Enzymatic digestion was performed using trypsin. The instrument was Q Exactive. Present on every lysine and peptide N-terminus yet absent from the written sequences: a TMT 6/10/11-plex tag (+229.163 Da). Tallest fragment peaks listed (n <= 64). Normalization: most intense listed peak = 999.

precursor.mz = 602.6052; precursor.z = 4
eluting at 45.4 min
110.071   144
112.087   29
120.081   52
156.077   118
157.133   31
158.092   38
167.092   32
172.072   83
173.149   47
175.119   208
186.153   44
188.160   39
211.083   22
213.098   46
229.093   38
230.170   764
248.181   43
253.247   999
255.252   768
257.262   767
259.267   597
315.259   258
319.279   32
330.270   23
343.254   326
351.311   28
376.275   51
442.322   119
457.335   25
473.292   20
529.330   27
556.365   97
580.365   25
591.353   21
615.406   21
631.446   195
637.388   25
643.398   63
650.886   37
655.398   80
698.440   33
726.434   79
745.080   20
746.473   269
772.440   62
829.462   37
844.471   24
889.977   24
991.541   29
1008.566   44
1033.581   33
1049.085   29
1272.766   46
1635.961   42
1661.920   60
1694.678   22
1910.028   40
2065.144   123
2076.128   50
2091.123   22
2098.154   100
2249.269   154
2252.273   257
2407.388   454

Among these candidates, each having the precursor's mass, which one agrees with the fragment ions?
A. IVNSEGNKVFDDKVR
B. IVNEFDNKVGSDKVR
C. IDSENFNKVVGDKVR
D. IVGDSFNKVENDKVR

A fits best. Compare the matched b and y ions: 14 for A, 8 for B, 6 for C and 7 for D.

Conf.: 99%
Peak identities:
| m/z | ion |
|---|---|
| 230.170 | cleaved tag |
| 2407.388 | parent |
| 343.254 | b1 |
| 746.473 | y4 |
| 315.259 | a1 |
| 175.119 | y1 |
| 631.446 | y3 |
| 2065.144 | y14 |
| 442.322 | b2 |
| 556.365 | b3 |
| 643.398 | b4 |
| 772.440 | b5 |
| 1661.920 | b11 |
| 120.081 | immonium F |
| 1008.566 | y6 |
| 1635.961 | y10 |
| 158.092 | y1-NH3 |
| 829.462 | b6 |
| 650.886 | b8²⁺ |
| 991.541 | y6-NH3 |
| 112.087 | immonium R-NH3 |
| 529.330 | internal GNK |
| 844.471 | y5-NH3 |
| 615.406 | a4 |